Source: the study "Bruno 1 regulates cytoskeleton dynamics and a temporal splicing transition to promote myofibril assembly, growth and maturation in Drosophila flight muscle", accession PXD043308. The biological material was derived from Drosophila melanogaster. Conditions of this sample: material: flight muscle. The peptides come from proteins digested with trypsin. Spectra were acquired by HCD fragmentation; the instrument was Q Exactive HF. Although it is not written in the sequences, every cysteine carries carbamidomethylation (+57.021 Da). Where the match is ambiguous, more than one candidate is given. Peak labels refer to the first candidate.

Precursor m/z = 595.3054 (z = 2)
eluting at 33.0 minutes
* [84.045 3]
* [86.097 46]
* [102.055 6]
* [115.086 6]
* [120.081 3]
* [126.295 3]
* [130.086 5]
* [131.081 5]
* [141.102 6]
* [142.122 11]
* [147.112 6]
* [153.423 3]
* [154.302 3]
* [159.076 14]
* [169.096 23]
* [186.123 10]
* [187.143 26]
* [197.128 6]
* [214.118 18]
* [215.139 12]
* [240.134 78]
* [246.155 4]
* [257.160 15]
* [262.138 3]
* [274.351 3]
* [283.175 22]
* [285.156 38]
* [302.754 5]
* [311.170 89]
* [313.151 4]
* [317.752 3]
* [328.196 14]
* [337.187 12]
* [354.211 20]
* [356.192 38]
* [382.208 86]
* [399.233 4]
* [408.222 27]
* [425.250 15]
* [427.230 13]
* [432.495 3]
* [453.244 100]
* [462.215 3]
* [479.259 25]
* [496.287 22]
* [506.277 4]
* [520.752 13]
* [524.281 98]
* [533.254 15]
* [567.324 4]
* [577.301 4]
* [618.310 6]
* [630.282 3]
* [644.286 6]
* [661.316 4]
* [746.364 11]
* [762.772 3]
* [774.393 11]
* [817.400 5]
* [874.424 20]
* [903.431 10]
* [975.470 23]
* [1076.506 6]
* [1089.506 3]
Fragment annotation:
147.112	y1
618.310	y5
746.364	y6
817.400	y7
874.424	y8
975.470	y9
1076.506	y10
215.139	b2
130.086	y1-NH3
197.128	b2-H2O
187.143	a2
84.045	E-H2O immonium
86.097	L/I immonium
102.055	E immonium
Peptide call: ITTGAQNDLEK
Reliability: confident
Alternatives: none found
Elemental formula: C49H84N14O20 | Calculated mass: 1188.5986 Da | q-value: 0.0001 | Source protein: EG:100G10.7 protein (Spg7, O76867) | Protein positions: 677-687 | Observed mass: 1188.596 Da | Stretches of unproven order: N7-E10
Looks chimeric with: TGEELQAAEDK (2+), giving b2 159.076, y2 262.138, y4 462.215, y5 533.254, y6 661.316, y7 774.393, y10 1089.506